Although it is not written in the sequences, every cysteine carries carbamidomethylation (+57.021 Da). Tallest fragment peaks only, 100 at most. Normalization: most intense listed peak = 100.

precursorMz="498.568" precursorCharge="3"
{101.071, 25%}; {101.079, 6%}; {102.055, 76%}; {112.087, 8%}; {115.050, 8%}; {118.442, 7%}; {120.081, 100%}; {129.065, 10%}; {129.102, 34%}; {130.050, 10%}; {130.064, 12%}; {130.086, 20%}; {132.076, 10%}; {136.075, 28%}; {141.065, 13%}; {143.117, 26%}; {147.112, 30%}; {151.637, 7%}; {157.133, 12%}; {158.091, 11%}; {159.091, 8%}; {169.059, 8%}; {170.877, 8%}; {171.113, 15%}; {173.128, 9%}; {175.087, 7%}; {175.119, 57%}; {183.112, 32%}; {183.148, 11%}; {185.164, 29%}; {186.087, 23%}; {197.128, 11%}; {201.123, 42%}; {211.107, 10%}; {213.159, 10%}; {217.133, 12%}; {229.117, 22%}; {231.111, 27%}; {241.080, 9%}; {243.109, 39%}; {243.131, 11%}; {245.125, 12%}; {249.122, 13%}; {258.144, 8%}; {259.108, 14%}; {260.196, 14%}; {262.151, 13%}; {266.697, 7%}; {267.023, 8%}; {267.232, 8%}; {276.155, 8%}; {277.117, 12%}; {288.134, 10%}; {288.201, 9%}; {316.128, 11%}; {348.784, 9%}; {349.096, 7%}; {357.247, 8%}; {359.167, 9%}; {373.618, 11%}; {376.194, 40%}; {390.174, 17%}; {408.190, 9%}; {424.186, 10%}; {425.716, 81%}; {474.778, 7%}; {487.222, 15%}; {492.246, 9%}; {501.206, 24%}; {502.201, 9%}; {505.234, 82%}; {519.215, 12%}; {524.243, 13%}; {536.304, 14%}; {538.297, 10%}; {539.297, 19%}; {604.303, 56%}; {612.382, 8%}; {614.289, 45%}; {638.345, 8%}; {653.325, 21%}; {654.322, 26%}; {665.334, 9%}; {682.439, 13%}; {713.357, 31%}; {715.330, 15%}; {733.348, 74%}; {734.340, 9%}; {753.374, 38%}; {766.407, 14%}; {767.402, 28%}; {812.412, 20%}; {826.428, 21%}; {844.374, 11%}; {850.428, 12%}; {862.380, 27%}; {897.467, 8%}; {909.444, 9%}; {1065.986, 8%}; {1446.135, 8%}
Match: EFGGQLEEVENSR
Confidence: 0.99
PTMs: none; Theoretical neutral mass: 1492.6794 Da; Intensity explained: 42%; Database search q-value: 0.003; Precursor neutral mass: 1492.682 Da; Order not fixed by the main ion series: E1-F2, G3-Q5
Assignments: 101.071: imm Q, 102.055: a1, 112.087: imm R-NH3, 120.081: imm F, 158.091: y1-NH3, 175.119: y1, 243.109: int GGQ, 245.125: y2-NH3, 249.122: a2, 259.108: b2-H2O, 262.151: y2, 277.117: b2, 316.128: b3-H2O, 359.167: y3-NH3, 376.194: y3, 390.174: int FGGQ, 487.222: y4-H2O, 501.206: b5-H2O, 505.234: y4, 519.215: b5, 604.303: y5, 614.289: b6-H2O, 715.330: y6-H2O, 733.348: y6, 844.374: y7-H2O, 862.380: y7

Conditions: Sample organism: Marchantia polymorpha. Conditions of this sample: run type: fraction series; material: thallus with rhizoids; pooled conditions: Tak-1, Tak-2, Mpfer-1, Mpmri-1; extract: strong cation exchange fractionation; fraction: SCX fraction 6. Enzymatic digestion was performed using trypsin. Setup: Q Exactive Plus, HCD.